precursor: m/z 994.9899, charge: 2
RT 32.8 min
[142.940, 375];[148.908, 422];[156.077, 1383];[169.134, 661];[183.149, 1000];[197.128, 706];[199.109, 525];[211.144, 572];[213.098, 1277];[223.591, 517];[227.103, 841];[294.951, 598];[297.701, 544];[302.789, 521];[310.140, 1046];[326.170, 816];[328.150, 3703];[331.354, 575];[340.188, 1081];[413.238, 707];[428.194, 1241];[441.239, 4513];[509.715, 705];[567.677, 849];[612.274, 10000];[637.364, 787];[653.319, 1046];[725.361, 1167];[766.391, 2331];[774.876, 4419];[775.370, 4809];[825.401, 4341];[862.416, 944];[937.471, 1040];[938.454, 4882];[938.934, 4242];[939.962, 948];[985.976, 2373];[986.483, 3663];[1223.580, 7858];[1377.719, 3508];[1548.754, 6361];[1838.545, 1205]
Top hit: LPETPVEPTYHLPSSQGH 99%
Modified residues: none | Calculated mass: 1987.9640 Da | Explained intensity: 81% | Precursor neutral mass: 1987.965 Da | Order not shown by the fragments: P5-V6, P8-Y10, P13-S14, S15-Q16
Explained peaks: 156.077 is y1; 169.134 is internal-PV-CO; 183.149 is a2; 197.128 is internal-PV; 199.109 is internal-TP; 211.144 is b2; 213.098 is y2; 227.103 is internal-PE; 310.140 is internal-PET-H2O; 326.170 is internal-PVE; 328.150 is internal-PET; 340.188 is b3; 413.238 is a4; 428.194 is y4; 441.239 is b4; 612.274 is y6; 637.364 is b6; 653.319 is internal-PETPVE; 725.361 is y7; 766.391 is b7; 774.876 is y14^2; 825.401 is y15^2; 862.416 is y8; 938.454 is y17^2; 985.976 is parent-H2O^2; 986.483 is parent-NH3^2; 1223.580 is y11; 1377.719 is b12; 1548.754 is y14

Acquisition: The sample comes from Homo sapiens. Frag. method: HCD.